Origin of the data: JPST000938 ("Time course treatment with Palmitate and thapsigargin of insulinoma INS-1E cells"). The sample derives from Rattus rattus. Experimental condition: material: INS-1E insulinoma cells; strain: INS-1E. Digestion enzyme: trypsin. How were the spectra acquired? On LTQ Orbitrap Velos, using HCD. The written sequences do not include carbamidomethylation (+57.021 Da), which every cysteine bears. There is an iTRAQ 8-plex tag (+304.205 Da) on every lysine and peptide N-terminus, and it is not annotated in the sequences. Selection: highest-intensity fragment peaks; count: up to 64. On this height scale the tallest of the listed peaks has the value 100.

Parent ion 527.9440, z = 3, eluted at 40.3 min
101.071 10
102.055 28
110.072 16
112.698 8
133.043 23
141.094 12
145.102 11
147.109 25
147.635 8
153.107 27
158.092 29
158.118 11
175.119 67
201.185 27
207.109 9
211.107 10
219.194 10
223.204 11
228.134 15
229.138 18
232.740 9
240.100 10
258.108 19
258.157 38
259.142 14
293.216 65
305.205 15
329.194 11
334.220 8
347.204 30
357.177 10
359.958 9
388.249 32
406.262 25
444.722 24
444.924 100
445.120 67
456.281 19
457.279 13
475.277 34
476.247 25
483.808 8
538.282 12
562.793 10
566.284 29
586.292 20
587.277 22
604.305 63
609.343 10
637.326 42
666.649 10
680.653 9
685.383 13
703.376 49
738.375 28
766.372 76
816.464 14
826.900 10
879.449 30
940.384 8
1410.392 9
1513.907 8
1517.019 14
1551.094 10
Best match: TCAELVQEATR
Match confidence: very strong, 99%
Calculated mass: 1580.8135 Da
Error: -2.1 ppm
Protein: Deaminated glutathione amidase (Nit1, Q7TQ94)
Location: 67-77
Ions assigned:
101.071 10 Q immonium
102.055 28 E immonium
110.072 16 unassigned
112.698 8 unassigned
133.043 23 C(cam) immonium
141.094 12 unassigned
145.102 11 unassigned
147.109 25 unassigned
147.635 8 unassigned
153.107 27 unassigned
158.092 29 y_1-NH3+
158.118 11 unassigned
175.119 67 y_1+
201.185 27 unassigned
207.109 9 unassigned
211.107 10 unassigned
219.194 10 unassigned
223.204 11 unassigned
228.134 15 VQ internal
229.138 18 unassigned
232.740 9 unassigned
240.100 10 QE-H2O internal
258.108 19 QE internal
258.157 38 y_2-H2O+
259.142 14 y_2-NH3+
293.216 65 unassigned
305.205 15 unassigned
329.194 11 y_3-H2O+
334.220 8 unassigned
347.204 30 y_3+
357.177 10 VQE internal
359.958 9 unassigned
388.249 32 unassigned
406.262 25 b_1+
444.722 24 unassigned
444.924 100 unassigned
445.120 67 unassigned
456.281 19 unassigned
457.279 13 unassigned
475.277 34 unassigned
476.247 25 y_4+
483.808 8 unassigned
538.282 12 unassigned
562.793 10 unassigned
566.284 29 b_2+
586.292 20 y_5-H2O+
587.277 22 y_5-NH3+
604.305 63 y_5+
609.343 10 a_3+
637.326 42 b_3+
666.649 10 unassigned
680.653 9 unassigned
685.383 13 unassigned
703.376 49 y_6+
738.375 28 a_4+
766.372 76 b_4+
816.464 14 y_7+
826.900 10 unassigned
879.449 30 b_5+
940.384 8 unassigned
1410.392 9 unassigned
1513.907 8 unassigned
1517.019 14 unassigned
1551.094 10 unassigned